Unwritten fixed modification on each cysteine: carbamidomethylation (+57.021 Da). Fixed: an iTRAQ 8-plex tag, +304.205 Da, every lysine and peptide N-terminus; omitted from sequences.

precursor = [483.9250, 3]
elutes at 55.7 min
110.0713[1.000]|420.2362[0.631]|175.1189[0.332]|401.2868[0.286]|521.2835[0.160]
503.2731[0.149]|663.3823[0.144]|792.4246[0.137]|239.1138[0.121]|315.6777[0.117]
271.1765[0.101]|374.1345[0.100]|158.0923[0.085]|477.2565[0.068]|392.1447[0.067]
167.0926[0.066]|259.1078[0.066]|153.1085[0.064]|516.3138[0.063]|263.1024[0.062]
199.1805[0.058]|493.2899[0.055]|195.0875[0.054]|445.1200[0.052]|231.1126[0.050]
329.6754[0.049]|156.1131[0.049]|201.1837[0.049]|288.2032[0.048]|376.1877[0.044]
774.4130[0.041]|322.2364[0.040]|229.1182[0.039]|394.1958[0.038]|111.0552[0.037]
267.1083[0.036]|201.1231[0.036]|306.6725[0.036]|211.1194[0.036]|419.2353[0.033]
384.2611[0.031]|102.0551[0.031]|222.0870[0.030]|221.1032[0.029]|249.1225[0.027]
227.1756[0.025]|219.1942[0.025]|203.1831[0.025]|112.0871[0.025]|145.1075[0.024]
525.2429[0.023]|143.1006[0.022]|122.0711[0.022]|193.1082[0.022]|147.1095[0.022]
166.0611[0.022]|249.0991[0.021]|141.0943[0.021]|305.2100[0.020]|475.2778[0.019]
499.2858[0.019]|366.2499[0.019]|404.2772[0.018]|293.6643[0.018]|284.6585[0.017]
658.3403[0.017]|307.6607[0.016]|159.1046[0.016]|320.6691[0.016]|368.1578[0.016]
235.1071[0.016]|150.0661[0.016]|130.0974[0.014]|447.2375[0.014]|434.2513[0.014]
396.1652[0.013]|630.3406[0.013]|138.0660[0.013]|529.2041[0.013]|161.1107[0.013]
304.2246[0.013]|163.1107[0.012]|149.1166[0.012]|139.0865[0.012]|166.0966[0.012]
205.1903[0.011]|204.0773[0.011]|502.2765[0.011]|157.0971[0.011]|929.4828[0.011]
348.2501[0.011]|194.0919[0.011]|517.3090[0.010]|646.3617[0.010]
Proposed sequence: DTHEFDLLR, 99%
Mods: only the fixed ones
Error: -2.4 ppm
Cleavages seen: 8 of 8
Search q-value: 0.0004
Source protein: Zinc finger protein 277 (Zfp277, A0A8I5ZM30)
Stretches of unproven order: none
Fragment matches:
102.06	immonium E
110.07	immonium H
112.09	immonium R-NH3
158.09	y1-NH3
175.12	y1
199.18	internal-LL-CO
201.12	internal-DL-CO
211.12	internal-TH-CO
221.10	internal-TH-H2O
227.18	internal-LL
229.12	internal-DL
235.11	internal-FD-CO
239.11	internal-TH
249.10	internal-HE-H2O
263.10	internal-FD
267.11	internal-HE
271.18	y2-NH3
288.20	y2
305.21	whole tag
320.67	b3-H2O²⁺
329.68	b3²⁺
368.16	internal-THE
374.13	internal-EFD-H2O
376.19	internal-FDL
384.26	y3-NH3
392.14	internal-EFD
394.20	b4²⁺
401.29	y3
420.24	b1
493.29	a2
499.29	y4-NH3
503.27	b2-H2O
516.31	y4
517.31	y4 13C
521.28	b2
525.24	b6²⁺
529.20	internal-HEFD
646.36	y5-NH3
658.34	b3
663.38	y5
774.41	y6-H2O
792.42	y6
929.48	y7

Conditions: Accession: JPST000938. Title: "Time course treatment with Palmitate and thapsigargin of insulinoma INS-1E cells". The specimen is from Rattus rattus. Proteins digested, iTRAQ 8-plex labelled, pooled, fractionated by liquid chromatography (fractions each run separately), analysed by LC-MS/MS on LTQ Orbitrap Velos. Sample conditions: material: INS-1E insulinoma cells; strain: INS-1E. Cleaved with trypsin. Instrument: LTQ Orbitrap Velos (fragmentation by HCD).